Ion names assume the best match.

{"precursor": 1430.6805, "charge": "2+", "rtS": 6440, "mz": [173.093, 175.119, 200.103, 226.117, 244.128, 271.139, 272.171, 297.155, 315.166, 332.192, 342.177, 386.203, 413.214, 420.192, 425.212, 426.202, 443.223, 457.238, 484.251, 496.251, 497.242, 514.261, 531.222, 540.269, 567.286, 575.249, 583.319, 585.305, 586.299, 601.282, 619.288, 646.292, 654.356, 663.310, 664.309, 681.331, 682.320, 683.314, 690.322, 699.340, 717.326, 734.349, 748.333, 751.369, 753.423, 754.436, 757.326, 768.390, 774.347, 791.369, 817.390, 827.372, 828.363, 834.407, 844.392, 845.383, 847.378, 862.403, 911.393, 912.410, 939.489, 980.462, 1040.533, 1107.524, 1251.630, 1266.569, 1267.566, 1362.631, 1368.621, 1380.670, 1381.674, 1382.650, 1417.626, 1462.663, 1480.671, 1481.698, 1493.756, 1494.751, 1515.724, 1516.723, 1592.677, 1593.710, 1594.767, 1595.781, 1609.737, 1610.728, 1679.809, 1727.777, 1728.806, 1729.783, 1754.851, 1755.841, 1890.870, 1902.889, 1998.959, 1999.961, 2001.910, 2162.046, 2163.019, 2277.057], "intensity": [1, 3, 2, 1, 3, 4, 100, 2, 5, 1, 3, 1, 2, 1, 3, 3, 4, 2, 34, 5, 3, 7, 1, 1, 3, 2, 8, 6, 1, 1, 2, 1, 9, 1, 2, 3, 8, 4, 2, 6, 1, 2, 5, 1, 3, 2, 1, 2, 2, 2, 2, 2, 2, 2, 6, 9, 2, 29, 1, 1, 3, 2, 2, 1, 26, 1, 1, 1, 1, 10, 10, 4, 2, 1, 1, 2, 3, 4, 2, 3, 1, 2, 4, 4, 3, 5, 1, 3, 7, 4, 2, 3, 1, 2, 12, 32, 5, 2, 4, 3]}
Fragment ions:
- 175.12: y1
- 272.17: y2
- 484.25: y4
- 583.32: y5
- 654.36: y6
- 753.42: y7
- 939.49: y9
- 1040.53: y10
- 1251.63: y12
- 1380.67: y13
- 1493.76: y14
- 1754.85: y16
- 1998.96: y18
- 173.09: b2
- 244.13: b3
- 315.17: b4
- 443.22: b5
- 514.26: b6
- 585.31: b7
- 699.34: b8
- 862.40: b9
- 1266.57: b12
- 1480.67: b14
- 1609.74: b15
- 226.12: b3-H2O
- 297.16: b4-H2O
- 425.21: b5-H2O
- 426.20: b5-NH3
- 496.25: b6-H2O
- 567.29: b7-H2O
- 681.33: b8-H2O
- 682.32: b8-NH3
- 844.39: b9-H2O
- 845.38: b9-NH3
- 1462.66: b14-H2O
- 834.41: a9
- 200.10: internal AQ
- 271.14: internal AAQ
- 342.18: internal AAAQ
- 619.29: internal PFC[Carbamidomethyl]TI
- 748.33: internal PFC[Carbamidomethyl]TIE
- 1267.57: b12+i
- 1381.67: y13+i
- 1494.75: y14+i
- 1610.73: b15+i
- 1755.84: y16+i
Best match: TAAAQAANYPFC[Carbamidomethyl]TIEPNTGEVAVPDPR, firm, 99%
Modified residues: carbamidomethylation on C12
Monoisotopic mass: 2859.3498 Da
Mass error: -1.2 ppm
Backbone bonds with an ion: 21 of 26
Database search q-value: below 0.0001

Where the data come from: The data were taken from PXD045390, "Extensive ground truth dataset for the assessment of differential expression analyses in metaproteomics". Peptides were generated by digestion with trypsin. Mass spectrometer: Orbitrap Exploris 480. Fragmentation method: HCD.